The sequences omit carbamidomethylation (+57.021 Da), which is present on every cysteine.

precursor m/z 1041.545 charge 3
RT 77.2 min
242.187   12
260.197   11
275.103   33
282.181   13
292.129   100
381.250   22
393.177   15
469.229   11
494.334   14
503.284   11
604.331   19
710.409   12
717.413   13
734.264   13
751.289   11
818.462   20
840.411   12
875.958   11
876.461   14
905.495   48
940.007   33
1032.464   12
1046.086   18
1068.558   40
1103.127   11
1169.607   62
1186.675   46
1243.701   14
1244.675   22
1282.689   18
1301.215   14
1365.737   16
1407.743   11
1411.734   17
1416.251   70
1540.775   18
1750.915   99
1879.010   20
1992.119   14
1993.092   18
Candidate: YQTEDNPALVIKPIEEITYSTLTNELK, high
Modifications: none; Calculated mass: 3121.6071 Da; Matched intensity: 91%; Backbone bonds with an ion: 19 of 26; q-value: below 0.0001; Source protein: Hemin-degrading factor (GPY51_01925, A0A6L9JJ53); Location: 157-183; Species: Photorhabdus laumondii; Precursor neutral mass: 3121.613 Da
Fragment matches:
- 260.20: y2 +LK
- 503.28: y4 +NE
- 604.33: y5 +T
- 717.41: y6 +L
- 818.46: y7 +T
- 905.50: y8 +S
- 1068.56: y9 +Y
- 1169.61: y10 +T
- 1282.69: y11 +I
- 1411.73: y12 +E
- 1540.78: y13 +E
- 1750.92: y15 +PI
- 875.96: y15++
- 1879.01: y16 +K
- 940.01: y16++
- 1046.09: y18++ +VI
- 1186.68: y21++ +PAL
- 1243.70: y22++ +N
- 1301.22: y23++ +D
- 1365.74: y24++ +E
- 1416.25: y25++ +T
- 292.13: b2 +YQ
- 393.18: b3 +T
- 751.29: b6 +EDN
- 1032.46: b9 +PAL
- 242.19: y2-H2O
- 1407.74: y25-NH3++
- 275.10: b2-NH3
- 734.26: b6-NH3
- 282.18: internal PAL
- 381.25: internal PALV
- 469.23: internal PIEE
- 494.33: internal PALVI
- 876.46: y15++ isotope

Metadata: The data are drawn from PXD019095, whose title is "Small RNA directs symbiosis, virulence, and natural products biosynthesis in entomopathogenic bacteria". Taxon: Photorhabdus laumondii. Digestion of the proteins employed trypsin. The data come from Q Exactive.